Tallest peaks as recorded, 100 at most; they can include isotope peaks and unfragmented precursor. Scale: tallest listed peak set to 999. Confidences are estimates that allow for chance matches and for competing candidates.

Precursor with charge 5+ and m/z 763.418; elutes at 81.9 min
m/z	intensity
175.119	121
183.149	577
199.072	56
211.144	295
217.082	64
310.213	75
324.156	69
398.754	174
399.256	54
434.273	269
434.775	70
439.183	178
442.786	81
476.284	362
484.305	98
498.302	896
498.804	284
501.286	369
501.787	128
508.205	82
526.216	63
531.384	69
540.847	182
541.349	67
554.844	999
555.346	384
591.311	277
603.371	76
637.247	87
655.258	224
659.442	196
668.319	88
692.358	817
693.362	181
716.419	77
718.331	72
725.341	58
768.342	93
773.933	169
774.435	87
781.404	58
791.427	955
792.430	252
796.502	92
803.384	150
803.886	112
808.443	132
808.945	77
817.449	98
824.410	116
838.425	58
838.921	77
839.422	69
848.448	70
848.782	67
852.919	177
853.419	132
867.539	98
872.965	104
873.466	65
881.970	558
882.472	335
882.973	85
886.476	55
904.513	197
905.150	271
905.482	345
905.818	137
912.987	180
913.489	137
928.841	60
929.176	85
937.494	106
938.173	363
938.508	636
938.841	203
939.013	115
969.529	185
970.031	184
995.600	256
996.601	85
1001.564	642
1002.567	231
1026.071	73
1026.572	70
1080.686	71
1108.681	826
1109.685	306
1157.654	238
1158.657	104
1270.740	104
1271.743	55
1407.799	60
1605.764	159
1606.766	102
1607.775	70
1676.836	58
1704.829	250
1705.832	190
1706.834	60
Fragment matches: 175.12: y1; 476.28: y4; 591.31: y5; 692.36: y6; 791.43: y7; 904.51: y8; 1001.56: y9; 501.29: y9^2+; 1157.65: y11; 1270.74: y12; 1407.80: y13; 912.99: y17^2+; 969.53: y18^2+; 1026.07: y19^2+; 531.38: b2; 659.44: b3; 796.50: b4; 398.75: b4^2+; 867.54: b5; 434.27: b5^2+; 995.60: b6; 498.30: b6^2+; 1108.68: b7; 554.84: b7^2+; 603.37: b8^2+; 716.42: b10^2+; 773.93: b11^2+; 817.45: b12^2+; 881.97: b13^2+; 848.45: b20^3+; 905.15: b22^3+; 938.17: b23^3+; 808.44: b12-H2O^2+; 872.97: b13-H2O^2+; 1080.69: a7; 183.15: internal IP-CO; 199.07: internal SE-H2O; 211.14: internal IP; 217.08: internal SE; 310.21: internal VPI; 324.16: internal PPE; 439.18: internal PPED; 526.22: internal PPEDS; 655.26: internal PPEDSE; 399.26: b4^2+ isotope; 434.78: b5^2+ isotope; 498.80: b6^2+ isotope; 501.79: y9^2+ isotope; 555.35: b7^2+ isotope; 693.36: y6 isotope; 774.44: b11^2+ isotope; 792.43: y7 isotope; 808.95: b12-H2O^2+ isotope; 848.78: b20^3+ isotope; 873.47: b13-H2O^2+ isotope; 882.47: b13^2+ isotope; 882.97: b13^2+ 2nd isotope; 905.48: b22^3+ isotope; 905.82: b22^3+ 2nd isotope; 913.49: y17^2+ isotope; 938.51: b23^3+ isotope; 938.84: b23^3+ 2nd isotope; 970.03: y18^2+ isotope; 996.60: b6 isotope; 1002.57: y9 isotope; 1026.57: y19^2+ isotope; 1109.69: b7 isotope; 1158.66: y11 isotope; 1271.74: y12 isotope
Best hit: (tmtpro)-LIQHAQIPPEDSEIITNMAHLGVPIVTDSTLR (0.99)
Modified residues: a TMTpro tag on the N-terminus; Bond coverage: 24 of 31; Protein's organism: Mus musculus; Observed mass: 3812.054 Da; Stretches of unproven order: L1-I2, P9-E10, T16-A19, S29-L31

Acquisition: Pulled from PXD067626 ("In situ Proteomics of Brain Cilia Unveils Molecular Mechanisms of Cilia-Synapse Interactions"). The specimen is from Mus musculus. Recorded for this sample: extract: streptavidin-enriched biotinylated proteins; fraction: fraction 9. Digested with trypsin. The fragmentation method was HCD.